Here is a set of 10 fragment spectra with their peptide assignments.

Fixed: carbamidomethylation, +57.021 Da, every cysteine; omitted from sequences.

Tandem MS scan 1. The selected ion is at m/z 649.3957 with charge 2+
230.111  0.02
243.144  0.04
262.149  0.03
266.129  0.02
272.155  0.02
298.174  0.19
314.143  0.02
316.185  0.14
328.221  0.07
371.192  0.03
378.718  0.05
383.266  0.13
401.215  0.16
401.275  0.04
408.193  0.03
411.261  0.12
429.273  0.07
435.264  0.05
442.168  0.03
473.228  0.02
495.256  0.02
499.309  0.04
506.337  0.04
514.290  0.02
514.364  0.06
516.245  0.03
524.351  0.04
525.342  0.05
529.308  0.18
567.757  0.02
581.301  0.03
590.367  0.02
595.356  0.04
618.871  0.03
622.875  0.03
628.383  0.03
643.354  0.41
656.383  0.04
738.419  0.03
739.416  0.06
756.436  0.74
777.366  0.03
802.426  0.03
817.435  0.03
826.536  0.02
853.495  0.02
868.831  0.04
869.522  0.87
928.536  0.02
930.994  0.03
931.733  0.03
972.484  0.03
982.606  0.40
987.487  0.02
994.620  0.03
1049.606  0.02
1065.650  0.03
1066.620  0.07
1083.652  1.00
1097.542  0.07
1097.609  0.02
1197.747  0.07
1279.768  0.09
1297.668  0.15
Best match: TITILINKPER
Confidence: 99%
Intensity explained: 75%
Annotated peaks: 401.215 y_3 | 529.308 y_4 | 643.354 y_5 | 756.436 y_6 | 378.718 y_6 2+ | 869.522 y_7 | 435.264 y_7 2+ | 982.606 y_8 | 1083.652 y_9 | 316.185 b_3 | 429.273 b_4 | 994.620 b_9 | 738.419 y_6-H2O | 739.416 y_6-NH3 | 1065.650 y_9-H2O | 1066.620 y_9-NH3 | 590.367 y_10-NH3 2+ | 298.174 b_3-H2O | 411.261 b_4-H2O | 524.351 b_5-H2O | 401.275 a_4 | 243.144 internal-NK | 328.221 internal-ITI

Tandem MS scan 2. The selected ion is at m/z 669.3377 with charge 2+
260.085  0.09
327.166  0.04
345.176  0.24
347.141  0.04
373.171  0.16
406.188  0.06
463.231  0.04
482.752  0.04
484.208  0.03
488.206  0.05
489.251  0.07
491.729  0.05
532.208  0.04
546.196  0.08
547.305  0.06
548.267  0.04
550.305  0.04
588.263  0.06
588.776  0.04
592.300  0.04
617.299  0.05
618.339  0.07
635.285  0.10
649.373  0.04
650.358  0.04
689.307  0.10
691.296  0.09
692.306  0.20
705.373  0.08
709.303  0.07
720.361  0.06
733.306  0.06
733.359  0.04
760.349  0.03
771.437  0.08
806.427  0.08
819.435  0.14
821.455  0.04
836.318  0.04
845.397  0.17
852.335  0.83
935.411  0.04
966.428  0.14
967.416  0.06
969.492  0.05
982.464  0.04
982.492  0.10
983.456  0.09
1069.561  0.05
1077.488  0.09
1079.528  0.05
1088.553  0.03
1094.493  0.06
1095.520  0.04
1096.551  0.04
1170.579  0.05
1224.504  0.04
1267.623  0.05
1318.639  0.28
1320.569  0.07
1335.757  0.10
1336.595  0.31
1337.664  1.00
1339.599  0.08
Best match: IEIHGVPADCAR
Confidence: 90%
Intensity explained: 24%
Annotated peaks: 406.188 y_3 | 689.307 y_6 | 845.397 y_8 | 982.464 y_9 | 491.729 y_9 2+ | 1095.520 y_10 | 548.267 y_10 2+ | 550.305 b_5 | 649.373 b_6 | 1337.664 p

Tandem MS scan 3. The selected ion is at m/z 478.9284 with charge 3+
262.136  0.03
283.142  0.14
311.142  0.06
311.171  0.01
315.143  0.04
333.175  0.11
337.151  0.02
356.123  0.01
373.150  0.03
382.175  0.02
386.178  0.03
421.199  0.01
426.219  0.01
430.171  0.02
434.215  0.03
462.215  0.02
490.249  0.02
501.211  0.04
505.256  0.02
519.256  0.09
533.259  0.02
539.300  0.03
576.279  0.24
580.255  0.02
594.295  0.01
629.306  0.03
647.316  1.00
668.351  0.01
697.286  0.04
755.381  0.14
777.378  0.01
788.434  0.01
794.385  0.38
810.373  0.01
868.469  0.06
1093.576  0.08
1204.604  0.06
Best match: LVEPQISELNHR
Confidence: 90%
Intensity explained: 14%
Annotated peaks: 426.219 y_3 | 539.300 y_4 | 668.351 y_5 | 755.381 y_6 | 868.469 y_7 | 1093.576 y_9 | 490.249 y_8-NH3 2+ | 1204.604 y_10-H2O

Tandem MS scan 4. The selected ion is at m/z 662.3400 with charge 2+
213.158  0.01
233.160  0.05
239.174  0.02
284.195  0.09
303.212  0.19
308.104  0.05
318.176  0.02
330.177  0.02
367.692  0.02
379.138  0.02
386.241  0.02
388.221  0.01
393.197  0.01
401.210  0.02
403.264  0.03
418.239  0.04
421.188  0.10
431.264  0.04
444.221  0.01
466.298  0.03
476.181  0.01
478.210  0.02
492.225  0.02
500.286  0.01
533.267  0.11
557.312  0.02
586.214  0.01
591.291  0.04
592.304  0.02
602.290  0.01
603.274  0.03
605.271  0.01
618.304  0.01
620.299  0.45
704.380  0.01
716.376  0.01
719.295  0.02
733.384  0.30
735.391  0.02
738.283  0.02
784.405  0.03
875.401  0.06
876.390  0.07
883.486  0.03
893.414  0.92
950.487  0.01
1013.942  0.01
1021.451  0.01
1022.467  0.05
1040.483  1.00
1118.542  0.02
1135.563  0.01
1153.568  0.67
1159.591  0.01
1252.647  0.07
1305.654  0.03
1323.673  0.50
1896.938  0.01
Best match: AVLFCLSDDKR
Confidence: 99%
Intensity explained: 89%
Annotated peaks: 303.212 y_2 | 418.239 y_3 | 533.267 y_4 | 620.299 y_5 | 733.384 y_6 | 893.414 y_7 | 1040.483 y_8 | 1153.568 y_9 | 1252.647 y_10 | 284.195 b_3 | 431.264 b_4 | 591.291 b_5 | 704.380 b_6 | 1021.451 b_9 | 401.210 y_3-NH3 | 602.290 y_5-H2O | 603.274 y_5-NH3 | 875.401 y_7-H2O | 876.390 y_7-NH3 | 1022.467 y_8-H2O | 1135.563 y_9-H2O | 618.304 y_10-NH3 2+ | 1323.673 p | 213.158 internal-VL | 308.104 internal-FC | 421.188 internal-LFC | 476.181 internal-CLSD

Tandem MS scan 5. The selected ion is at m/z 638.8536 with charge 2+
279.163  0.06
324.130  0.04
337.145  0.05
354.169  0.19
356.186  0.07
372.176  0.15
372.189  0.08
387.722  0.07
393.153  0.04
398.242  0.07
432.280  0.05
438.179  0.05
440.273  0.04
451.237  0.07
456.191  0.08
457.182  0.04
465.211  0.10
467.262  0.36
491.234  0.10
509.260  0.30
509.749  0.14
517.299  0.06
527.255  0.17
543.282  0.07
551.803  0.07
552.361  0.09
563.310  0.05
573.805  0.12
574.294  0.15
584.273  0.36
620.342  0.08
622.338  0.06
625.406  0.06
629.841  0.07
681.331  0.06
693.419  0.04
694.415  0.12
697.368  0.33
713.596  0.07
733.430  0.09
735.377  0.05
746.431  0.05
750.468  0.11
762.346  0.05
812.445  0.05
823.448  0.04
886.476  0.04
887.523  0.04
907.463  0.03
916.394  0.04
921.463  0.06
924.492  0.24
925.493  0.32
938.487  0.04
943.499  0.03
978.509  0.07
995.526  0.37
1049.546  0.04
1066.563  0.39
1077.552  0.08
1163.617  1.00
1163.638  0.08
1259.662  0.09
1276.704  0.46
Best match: IPAANILGHENK
Confidence: 99%
Intensity explained: 55%
Annotated peaks: 527.255 y_4 | 584.273 y_5 | 697.368 y_6 | 924.492 y_8 | 995.526 y_9 | 1066.563 y_10 | 1163.617 y_11 | 467.262 b_5 | 693.419 b_7 | 887.523 b_9 | 372.189 y_3-H2O | 907.463 y_8-NH3 | 978.509 y_9-NH3 | 1049.546 y_10-NH3 | 573.805 y_11-NH3 2+ | 563.310 b_6-NH3 | 733.430 b_8-NH3 | 629.841 p-H2O 2+ | 1276.704 p | 324.130 internal-GHE | 398.242 internal-NILG

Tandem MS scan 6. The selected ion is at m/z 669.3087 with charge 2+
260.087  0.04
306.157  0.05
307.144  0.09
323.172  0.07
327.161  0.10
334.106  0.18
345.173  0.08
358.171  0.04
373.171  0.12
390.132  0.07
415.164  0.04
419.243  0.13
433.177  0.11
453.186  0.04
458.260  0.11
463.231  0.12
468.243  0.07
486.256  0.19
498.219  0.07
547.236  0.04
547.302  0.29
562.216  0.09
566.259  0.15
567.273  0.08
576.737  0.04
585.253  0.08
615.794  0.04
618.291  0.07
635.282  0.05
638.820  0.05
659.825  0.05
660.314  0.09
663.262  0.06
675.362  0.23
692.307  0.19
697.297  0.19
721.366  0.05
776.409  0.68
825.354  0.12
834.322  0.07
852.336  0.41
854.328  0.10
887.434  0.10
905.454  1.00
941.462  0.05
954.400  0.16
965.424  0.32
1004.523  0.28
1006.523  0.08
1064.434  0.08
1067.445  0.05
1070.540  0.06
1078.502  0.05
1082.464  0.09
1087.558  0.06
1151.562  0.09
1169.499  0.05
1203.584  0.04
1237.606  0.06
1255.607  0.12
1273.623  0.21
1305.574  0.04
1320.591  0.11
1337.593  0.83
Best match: ADM[Oxidation]VETQQLMR
Confidence: 90%
Intensity explained: 41%
Annotated peaks: 306.157 y_2 | 419.243 y_3 | 547.302 y_4 | 675.362 y_5 | 776.409 y_6 | 905.454 y_7 | 1004.523 y_8 | 1151.562 y_9 | 334.106 b_3 | 433.177 b_4 | 562.216 b_5 | 663.262 b_6 | 887.434 y_7-H2O | 1087.558 y_9-CH4SO | 567.273 y_9-H2O 2+ | 415.164 b_4-H2O | 498.219 b_5-CH4SO | 660.314 p-H2O 2+ | 358.171 internal-TQQ

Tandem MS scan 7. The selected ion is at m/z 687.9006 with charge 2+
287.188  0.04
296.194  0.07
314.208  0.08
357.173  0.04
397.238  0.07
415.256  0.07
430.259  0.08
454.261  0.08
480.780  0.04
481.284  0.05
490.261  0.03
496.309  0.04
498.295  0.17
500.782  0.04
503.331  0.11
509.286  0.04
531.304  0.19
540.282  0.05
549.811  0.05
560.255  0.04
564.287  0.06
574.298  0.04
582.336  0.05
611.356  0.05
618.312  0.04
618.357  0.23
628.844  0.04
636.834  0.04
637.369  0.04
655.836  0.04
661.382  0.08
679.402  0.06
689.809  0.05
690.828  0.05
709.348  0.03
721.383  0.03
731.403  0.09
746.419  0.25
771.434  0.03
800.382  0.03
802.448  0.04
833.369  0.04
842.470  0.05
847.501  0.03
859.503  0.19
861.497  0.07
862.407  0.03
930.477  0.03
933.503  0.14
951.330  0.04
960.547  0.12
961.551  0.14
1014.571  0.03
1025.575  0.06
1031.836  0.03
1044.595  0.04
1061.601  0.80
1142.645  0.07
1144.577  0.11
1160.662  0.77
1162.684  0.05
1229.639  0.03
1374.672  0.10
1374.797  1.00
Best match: TIVTTLQDSIRK
Confidence: 99%
Intensity explained: 68%
Annotated peaks: 503.331 y_4 | 618.357 y_5 | 746.419 y_6 | 859.503 y_7 | 430.259 y_7 2+ | 960.547 y_8 | 480.780 y_8 2+ | 1061.601 y_9 | 531.304 y_9 2+ | 1160.662 y_10 | 637.369 y_11 2+ | 314.208 b_3 | 415.256 b_4 | 842.470 y_7-NH3 | 1142.645 y_10-H2O | 296.194 b_3-H2O | 397.238 b_4-H2O | 498.295 b_5-H2O | 1374.797 p | 961.551 y_8 iso1

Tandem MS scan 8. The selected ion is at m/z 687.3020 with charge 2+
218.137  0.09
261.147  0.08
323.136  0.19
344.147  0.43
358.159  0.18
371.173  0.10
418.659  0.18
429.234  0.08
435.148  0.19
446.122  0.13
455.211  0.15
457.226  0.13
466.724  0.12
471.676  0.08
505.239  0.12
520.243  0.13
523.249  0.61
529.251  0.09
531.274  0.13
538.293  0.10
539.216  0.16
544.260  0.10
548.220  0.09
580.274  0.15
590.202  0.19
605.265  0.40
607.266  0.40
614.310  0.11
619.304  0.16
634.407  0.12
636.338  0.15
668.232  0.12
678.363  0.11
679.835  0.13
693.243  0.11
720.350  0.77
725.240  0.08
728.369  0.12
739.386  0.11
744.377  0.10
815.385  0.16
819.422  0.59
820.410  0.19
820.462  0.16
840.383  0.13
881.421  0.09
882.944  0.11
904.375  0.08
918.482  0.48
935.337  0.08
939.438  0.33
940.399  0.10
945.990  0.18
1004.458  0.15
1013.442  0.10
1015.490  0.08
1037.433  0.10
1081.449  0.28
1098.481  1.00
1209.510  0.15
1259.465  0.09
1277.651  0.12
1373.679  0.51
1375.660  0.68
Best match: FQCGNMIFDNK
Confidence: 90%
Intensity explained: 24%
Annotated peaks: 523.249 y_4 | 636.338 y_5 | 881.421 y_7 | 1098.481 y_9 | 505.239 y_4-H2O | 619.304 y_5-NH3 | 1081.449 y_9-NH3 | 1209.510 y_10-NH3 | 605.265 y_10-NH3 2+ | 590.202 b_5-NH3

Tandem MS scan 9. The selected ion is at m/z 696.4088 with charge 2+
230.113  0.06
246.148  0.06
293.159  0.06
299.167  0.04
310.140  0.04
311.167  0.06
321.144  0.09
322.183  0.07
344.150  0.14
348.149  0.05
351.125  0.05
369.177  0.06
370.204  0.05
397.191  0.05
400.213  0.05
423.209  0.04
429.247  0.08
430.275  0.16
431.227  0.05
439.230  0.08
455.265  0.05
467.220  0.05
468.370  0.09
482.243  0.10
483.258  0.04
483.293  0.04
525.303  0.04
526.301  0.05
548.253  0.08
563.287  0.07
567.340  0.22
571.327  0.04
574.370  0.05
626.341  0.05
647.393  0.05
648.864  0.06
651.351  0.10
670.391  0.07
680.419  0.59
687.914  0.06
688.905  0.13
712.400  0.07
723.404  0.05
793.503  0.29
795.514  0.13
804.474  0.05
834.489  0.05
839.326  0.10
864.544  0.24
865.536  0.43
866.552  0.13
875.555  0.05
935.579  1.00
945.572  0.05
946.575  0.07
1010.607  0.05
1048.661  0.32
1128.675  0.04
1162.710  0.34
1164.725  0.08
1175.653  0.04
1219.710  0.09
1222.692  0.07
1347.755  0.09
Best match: TQNLAALLHAIAR
Confidence: 99%
Intensity explained: 49%
Annotated peaks: 430.275 y_4 | 567.340 y_5 | 680.419 y_6 | 793.503 y_7 | 864.544 y_8 | 935.579 y_9 | 1048.661 y_10 | 1162.710 y_11 | 230.113 b_2 | 344.150 b_3 | 712.400 b_7 | 439.230 b_4-H2O

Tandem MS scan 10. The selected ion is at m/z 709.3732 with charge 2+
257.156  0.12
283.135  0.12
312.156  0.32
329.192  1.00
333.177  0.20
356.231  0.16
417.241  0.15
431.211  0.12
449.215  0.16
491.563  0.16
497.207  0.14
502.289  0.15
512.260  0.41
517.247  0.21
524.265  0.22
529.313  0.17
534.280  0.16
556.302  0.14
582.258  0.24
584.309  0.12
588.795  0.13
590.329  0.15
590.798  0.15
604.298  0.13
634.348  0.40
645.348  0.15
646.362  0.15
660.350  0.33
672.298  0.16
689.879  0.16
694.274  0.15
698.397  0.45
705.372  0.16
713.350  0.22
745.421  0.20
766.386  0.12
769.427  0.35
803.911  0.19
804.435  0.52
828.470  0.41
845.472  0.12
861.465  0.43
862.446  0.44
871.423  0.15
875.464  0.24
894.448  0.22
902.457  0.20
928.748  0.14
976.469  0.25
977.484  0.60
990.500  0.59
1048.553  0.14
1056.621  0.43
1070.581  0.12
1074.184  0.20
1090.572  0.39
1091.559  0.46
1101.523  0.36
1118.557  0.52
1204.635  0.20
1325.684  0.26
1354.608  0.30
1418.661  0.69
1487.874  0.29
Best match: DVILDDLSLTGEK
Confidence: 90%
Intensity explained: 13%
Annotated peaks: 333.177 y_3 | 634.348 y_6 | 862.446 y_8 | 977.484 y_9 | 1090.572 y_10 | 556.302 b_5

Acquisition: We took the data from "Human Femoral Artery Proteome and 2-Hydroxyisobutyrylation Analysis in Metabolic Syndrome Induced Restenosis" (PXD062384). Organism(s): Homo sapiens. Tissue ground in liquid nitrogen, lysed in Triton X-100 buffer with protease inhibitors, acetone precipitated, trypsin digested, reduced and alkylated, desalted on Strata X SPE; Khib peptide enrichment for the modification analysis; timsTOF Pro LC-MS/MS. Protease: trypsin. These spectra were measured on timsTOF Pro. These are deconvoluted peaks, so an ion of higher charge, the precursor included, can appear at its 1+ m/z.